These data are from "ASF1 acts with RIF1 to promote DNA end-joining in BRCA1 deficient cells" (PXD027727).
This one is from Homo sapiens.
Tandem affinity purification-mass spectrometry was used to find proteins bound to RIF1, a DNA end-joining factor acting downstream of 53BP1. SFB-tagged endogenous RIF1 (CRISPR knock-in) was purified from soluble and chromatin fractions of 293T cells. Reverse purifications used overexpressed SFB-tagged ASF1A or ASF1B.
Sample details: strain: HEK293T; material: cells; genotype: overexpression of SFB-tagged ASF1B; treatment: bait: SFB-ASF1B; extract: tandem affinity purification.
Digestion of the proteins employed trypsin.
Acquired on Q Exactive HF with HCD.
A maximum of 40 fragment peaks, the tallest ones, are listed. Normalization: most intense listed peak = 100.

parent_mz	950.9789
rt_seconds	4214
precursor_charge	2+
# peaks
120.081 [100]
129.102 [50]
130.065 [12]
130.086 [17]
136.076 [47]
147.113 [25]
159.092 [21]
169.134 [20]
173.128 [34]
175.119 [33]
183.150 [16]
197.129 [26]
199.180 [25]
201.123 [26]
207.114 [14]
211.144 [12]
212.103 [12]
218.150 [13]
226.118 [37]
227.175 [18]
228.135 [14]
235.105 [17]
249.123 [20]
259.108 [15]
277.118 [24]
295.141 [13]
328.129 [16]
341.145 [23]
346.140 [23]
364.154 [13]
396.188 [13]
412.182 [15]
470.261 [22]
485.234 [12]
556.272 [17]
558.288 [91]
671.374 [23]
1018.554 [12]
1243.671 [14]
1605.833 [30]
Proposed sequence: EFSFFPQSFILPQDAK
Reliability: 99%
Runners-up: none close
Formula: C92H129N19O25
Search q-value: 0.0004
Protein's organism: Homo sapiens
Observed mass: 1899.943 Da
Assigned peaks: imm(F) 120.081, y5+ 558.288, y1-H2O+ 129.102, int. PQ 226.118, y2-NH3+ 201.123, int. IL-CO 199.180, y1+ 147.113, b2+ 277.118, b3-H2O+ 346.140, y6+ 671.374, int. PQD 341.145, a2+ 249.123, int. IL 227.175, y1-NH3+ 130.086, int. LP-CO 183.150, b2-H2O+ 259.108, int. PQDA 412.182, y11+ 1243.671, y2+ 218.150, b3+ 364.154, y9+ 1018.554, int. LP 211.144